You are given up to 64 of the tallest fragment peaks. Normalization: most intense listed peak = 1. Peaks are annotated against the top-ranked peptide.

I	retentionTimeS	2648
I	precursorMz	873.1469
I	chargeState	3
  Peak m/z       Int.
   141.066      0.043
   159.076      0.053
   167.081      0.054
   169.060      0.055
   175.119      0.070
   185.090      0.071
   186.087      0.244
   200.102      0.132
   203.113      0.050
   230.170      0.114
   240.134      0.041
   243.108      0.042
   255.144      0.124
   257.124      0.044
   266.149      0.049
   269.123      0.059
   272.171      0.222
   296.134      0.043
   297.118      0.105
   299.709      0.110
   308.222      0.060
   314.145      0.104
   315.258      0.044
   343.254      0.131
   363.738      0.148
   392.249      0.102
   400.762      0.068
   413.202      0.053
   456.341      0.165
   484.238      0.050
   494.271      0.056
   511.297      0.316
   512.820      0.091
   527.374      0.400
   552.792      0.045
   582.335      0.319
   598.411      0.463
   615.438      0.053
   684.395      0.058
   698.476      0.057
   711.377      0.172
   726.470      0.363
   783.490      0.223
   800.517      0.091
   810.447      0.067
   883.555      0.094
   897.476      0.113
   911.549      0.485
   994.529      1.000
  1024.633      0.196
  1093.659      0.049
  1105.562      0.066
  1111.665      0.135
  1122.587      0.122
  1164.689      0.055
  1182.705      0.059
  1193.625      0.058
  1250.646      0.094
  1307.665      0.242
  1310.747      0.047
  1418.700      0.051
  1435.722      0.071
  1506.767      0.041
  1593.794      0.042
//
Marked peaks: 175.119 is y1 | 272.171 is y2 | 511.297 is y5 | 582.335 is y6 | 711.377 is y7 | 810.447 is y8 | 897.476 is y9 | 994.529 is y10 | 1122.587 is y11 | 1193.625 is y12 | 1250.646 is y13 | 1307.665 is y14 | 1435.722 is y15 | 1506.767 is y16 | 1593.794 is y17 | 343.254 is b1 | 456.341 is b2 | 527.374 is b3 | 598.411 is b4 | 726.470 is b5 | 783.490 is b6 | 911.549 is b7 | 1024.633 is b8 | 1111.665 is b9 | 1182.705 is b10 | 255.144 is y2-NH3 | 494.271 is y5-NH3 | 1105.562 is y11-NH3 | 552.792 is y11-H2O++ | 1418.700 is y15-NH3 | 1093.659 is b9-H2O | 1164.689 is b10-H2O | 315.258 is a1 | 698.476 is a5 | 883.555 is a7 | 141.066 is SA-H2O internal | 159.076 is SA internal | 167.081 is PS-H2O internal | 185.090 is PS internal | 186.087 is QG internal | 200.102 is AQ internal | 240.134 is APA internal | 243.108 is QGG internal | 257.124 is AQG internal | 314.145 is QGQ internal | 413.202 is PSVE internal | 484.238 is PSVEA internal | 230.170 is cleaved tag
Candidate sequences: {"(tmt)-ILAAQGQLSAQGGAQPSVEAPAAPR": "99%"}
Elemental formula: C110[13C]4H190N33[15N]O36 | Theoretical neutral mass: 2616.4187 Da | Intensity explained: 86% | Bond coverage: 22 of 24 | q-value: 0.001 | Protein match: Mitochondrial glutamate carrier 1 (SLC25A22, Q9H936) | Position in protein: 143-167 | Organism: Homo sapiens | Residues the ladder does not order: P21-A23

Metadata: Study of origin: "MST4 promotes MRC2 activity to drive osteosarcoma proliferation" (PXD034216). Species of origin: Homo sapiens. Conditions of this sample: strain: SaOS-2; material: osteosarcoma cells; tmt mix: MST4 overexpression and empty vector control, three replicates each. Proteins were proteolysed with trypsin. Measured on Orbitrap Fusion (HCD).